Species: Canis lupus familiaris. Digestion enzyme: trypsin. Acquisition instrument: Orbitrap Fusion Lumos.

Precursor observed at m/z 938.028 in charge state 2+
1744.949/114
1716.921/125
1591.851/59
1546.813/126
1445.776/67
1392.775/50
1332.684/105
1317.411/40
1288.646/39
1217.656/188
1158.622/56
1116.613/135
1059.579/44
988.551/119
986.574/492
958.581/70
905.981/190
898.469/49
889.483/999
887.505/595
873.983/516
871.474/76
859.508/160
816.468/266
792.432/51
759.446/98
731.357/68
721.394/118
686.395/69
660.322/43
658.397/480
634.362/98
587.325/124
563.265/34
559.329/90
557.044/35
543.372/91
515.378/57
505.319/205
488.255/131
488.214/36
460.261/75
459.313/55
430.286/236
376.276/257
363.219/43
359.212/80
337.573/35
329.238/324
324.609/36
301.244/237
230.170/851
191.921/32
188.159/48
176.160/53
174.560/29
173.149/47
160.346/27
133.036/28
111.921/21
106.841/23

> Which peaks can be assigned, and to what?
y_1 +K[TMT6plex]	376.28
y_2 +E	505.32
y_3 +E	634.36
y_4 +S	721.39
y_5 +A	792.43
y_6 +P	889.48
y_7 +V	988.55
y_9 +GA	1116.61
y_10 +T	1217.66
y_11 +D	1332.68
y_12 +L	1445.78
y_13 +T	1546.81
b_1 +[TMT6plex]-V	329.24
b_2 +T	430.29
b_3 +L	543.37
b_4 +D	658.40
b_5 +T	759.45
b_6 +G	816.47
b_7 +A	887.51
b_8 +V	986.57
y_6-H2O	871.47
a_1	301.24
a_3	515.38
a_7	859.51
a_8	958.58
intact tag	230.17

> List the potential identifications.
[TMT6plex]-VTLDTGAVPASEEK[TMT6plex], 99%